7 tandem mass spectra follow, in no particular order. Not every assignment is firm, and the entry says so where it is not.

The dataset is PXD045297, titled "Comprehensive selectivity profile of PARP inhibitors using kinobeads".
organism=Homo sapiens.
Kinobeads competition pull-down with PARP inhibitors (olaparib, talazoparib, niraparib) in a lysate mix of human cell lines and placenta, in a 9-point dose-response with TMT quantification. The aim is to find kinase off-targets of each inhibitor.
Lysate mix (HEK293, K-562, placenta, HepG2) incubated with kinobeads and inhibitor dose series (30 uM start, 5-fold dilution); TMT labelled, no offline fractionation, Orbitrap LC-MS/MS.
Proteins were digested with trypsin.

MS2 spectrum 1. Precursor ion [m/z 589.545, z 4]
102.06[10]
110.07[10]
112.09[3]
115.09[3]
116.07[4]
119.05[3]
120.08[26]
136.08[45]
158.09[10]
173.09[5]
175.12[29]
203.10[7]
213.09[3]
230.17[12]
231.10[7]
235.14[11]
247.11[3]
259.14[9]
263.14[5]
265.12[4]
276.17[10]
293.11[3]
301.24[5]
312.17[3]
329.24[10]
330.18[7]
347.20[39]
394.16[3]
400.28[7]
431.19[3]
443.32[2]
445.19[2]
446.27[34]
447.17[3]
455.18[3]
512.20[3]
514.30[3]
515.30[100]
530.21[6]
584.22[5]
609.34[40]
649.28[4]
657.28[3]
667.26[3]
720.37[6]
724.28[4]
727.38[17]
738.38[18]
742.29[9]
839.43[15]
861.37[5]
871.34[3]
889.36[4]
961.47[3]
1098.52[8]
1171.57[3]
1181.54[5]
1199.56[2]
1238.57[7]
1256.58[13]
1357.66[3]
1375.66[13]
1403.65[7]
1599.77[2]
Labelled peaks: y1+ (175.12), y2+ (276.17), y3+ (347.20), y4+ (446.27), y5+ (609.34), y6+ (738.38), y7+ (839.43), b1+ (329.24), b2+ (400.28), b3+ (515.30), b5+ (727.38), b7+ (961.47), b8+ (1098.52), b9+ (1199.56), b10+ (1256.58), b11+ (1403.65), y1-NH3+ (158.09), y2-NH3+ (259.14), y3-NH3+ (330.18), y6-H2O+ (720.37), b9-H2O+ (1181.54), b10-H2O+ (1238.57), b13-H2O+ (1599.77), a1+ (301.24), a9+ (1171.57), a11+ (1375.66), internal-AT (173.09), internal-TE-CO (203.10), internal-DP (213.09), internal-TE (231.10), internal-YV-CO (235.14), internal-YV (263.14), internal-EY-CO (265.12), internal-EY (293.11), internal-TEY (394.16), internal-PDHD[Dehydrated] (447.17), internal-PDHD[Dehydrated]H (584.22), E immonium (102.06), H immonium (110.07), R-NH3 immonium (112.09), F immonium (120.08), Y immonium (136.08), cleaved tag (230.17)
Possible identities:
1. [TMT6plex]-VADPDHD[Dehydrated]HTGFLTEYVATR, probable
Intensity explained: 88% | Bond coverage: 16 of 18 | Stretches of unproven order: P4-D5, H6-D7

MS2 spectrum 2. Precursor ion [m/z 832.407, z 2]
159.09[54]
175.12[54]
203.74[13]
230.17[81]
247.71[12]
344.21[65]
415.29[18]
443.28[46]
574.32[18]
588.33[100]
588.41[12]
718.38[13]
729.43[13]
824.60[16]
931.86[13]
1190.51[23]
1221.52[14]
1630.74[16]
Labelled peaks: y1+ (175.12), y4+ (588.33), y10+ (1221.52), b1+ (344.21), b2+ (443.28), b3+ (574.32), b5+ (718.38), b9+ (1190.51), a2+ (415.29), W immonium (159.09), cleaved tag (230.17)
Possible identities:
1. [TMT6plex]-NVMSGDQDNWLR, confident
Intensity explained: 84% | Bond coverage: 7 of 11 | Cleavage: one end was not made by the enzyme | Stretches of unproven order: S4-G5, D6-D8, W10-L11

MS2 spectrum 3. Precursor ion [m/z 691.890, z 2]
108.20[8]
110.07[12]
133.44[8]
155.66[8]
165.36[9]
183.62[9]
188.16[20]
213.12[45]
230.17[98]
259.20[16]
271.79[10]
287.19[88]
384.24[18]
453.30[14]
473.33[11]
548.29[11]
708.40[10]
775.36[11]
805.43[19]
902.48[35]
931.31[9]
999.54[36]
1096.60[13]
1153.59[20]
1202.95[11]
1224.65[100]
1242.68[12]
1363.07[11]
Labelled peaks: no assignments
Possible identities: no confident match

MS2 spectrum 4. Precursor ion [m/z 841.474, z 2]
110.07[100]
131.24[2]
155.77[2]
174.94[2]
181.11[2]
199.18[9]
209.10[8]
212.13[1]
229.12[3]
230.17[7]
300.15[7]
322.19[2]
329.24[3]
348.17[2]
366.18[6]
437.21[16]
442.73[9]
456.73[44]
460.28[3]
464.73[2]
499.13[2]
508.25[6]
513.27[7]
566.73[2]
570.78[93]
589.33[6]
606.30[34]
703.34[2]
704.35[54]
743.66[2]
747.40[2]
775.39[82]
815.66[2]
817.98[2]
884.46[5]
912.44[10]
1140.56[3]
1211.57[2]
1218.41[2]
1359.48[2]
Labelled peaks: b1+ (329.24), b2+ (460.28), b3+ (589.33), b4+ (704.35), b5+ (775.39), b6+ (912.44), b6++ (456.73), b7++ (513.27), b8+ (1140.56), b8++ (570.78), b9++ (606.30), a5+ (747.40), internal-AH-CO (181.11), internal-AH (209.10), internal-LD (229.12), internal-LDA (300.15), internal-AHL (322.19), internal-HLD (366.18), internal-DAHL (437.21), H immonium (110.07), cleaved tag (230.17)
Possible identities:
1. [TMT6plex]-VMEDAHLDAILIL, confident
Intensity explained: 90% | Bond coverage: 9 of 12 | Cleavage: one end was not made by the enzyme | Stretches of unproven order: none

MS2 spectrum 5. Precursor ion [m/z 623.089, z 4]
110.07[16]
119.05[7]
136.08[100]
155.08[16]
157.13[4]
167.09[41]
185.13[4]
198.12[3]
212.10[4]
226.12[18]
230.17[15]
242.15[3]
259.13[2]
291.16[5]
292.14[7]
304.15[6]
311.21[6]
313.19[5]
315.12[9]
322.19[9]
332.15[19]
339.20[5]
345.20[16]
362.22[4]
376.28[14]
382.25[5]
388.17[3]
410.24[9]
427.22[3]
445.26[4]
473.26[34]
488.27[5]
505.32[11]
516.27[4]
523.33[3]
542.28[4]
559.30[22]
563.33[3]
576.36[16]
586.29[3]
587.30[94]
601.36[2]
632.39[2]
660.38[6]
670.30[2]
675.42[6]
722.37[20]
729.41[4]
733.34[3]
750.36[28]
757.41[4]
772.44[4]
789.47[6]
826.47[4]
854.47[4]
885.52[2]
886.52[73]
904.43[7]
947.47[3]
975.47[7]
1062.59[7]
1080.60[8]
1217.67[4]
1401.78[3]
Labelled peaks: y1+ (376.28), y2+ (505.32), y3+ (576.36), y4+ (675.42), y5+ (789.47), y6+ (886.52), y7+ (1080.60), y8+ (1217.67), y10+ (1401.78), b1+ (345.20), b2+ (473.26), b3+ (587.30), b4+ (750.36), b6+ (904.43), b7+ (975.47), y5-NH3+ (772.44), y7-H2O+ (1062.59), b4-NH3+ (733.34), a2+ (445.26), a3+ (559.30), a4+ (722.37), a7+ (947.47), internal-PG (155.08), internal-AI-CO (157.13), internal-AI (185.13), internal-PN (212.10), internal-PGA (226.12), internal-GAI (242.15), internal-H[Carbamidomethyl]P (292.14), internal-HH[Carbamidomethyl]-CO (304.15), internal-GAIA (313.19), internal-AIH (322.19), internal-HH[Carbamidomethyl] (332.15), internal-PGAI (339.20), internal-PGAIA (410.24), internal-AIHH[Carbamidomethyl] (516.27), internal-PGAIAI (523.33), internal-IHH[Carbamidomethyl]P (542.28), H immonium (110.07), Y immonium (136.08), cleaved tag (230.17)
Possible identities:
1. [TMT6plex]-DQNYPGAIAIHH[Carbamidomethyl]PNVAEK[TMT6plex], likely

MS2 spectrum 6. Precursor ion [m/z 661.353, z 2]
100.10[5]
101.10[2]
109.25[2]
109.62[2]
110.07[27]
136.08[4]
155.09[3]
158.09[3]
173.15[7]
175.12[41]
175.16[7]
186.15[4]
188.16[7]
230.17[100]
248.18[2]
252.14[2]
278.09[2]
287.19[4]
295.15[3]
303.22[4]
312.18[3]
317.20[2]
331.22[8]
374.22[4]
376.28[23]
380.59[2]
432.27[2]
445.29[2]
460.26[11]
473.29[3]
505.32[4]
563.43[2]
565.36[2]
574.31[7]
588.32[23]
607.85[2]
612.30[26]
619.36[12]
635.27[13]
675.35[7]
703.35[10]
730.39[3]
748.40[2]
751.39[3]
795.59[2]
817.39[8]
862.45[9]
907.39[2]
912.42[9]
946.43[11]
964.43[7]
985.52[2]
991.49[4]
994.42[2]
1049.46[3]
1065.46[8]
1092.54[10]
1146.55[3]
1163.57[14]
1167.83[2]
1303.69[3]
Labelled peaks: y1+ (376.28), y2+ (505.32), y3+ (619.36), y4+ (748.40), y5+ (862.45), y6+ (991.49), b1+ (331.22), b2+ (460.26), b3+ (574.31), b4+ (703.35), b5+ (817.39), b6+ (946.43), y4-H2O+ (730.39), a1+ (303.22), a2+ (432.27), a4+ (675.35), cleaved tag (230.17)
Possible identities:
1. [TMT6plex]-TENENEK[TMT6plex], confident
Intensity explained: 44% | Bond coverage: 6 of 6 | Cleavage: one end was not made by the enzyme | Stretches of unproven order: none

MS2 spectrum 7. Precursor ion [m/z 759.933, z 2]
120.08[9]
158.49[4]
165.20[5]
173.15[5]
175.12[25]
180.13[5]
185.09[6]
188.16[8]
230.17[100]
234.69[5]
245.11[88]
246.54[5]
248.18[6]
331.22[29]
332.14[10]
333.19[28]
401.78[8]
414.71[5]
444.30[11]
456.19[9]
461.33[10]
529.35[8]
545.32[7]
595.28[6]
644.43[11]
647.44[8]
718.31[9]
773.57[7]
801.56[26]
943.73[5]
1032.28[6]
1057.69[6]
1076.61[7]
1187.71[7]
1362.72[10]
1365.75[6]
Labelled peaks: y2+ (245.11), y3+ (332.14), y7+ (718.31), b1+ (331.22), b2+ (444.30), b3+ (801.56), b7+ (1187.71), a3+ (773.57), cleaved tag (230.17)
Possible identities:
1. [TMT6plex]-TLK[TMT6plex]PGTMSPE, confident
Intensity explained: 56% | Bond coverage: 5 of 9 | Cleavage: one end was not made by the enzyme | Stretches of unproven order: P4-M7, P9-E10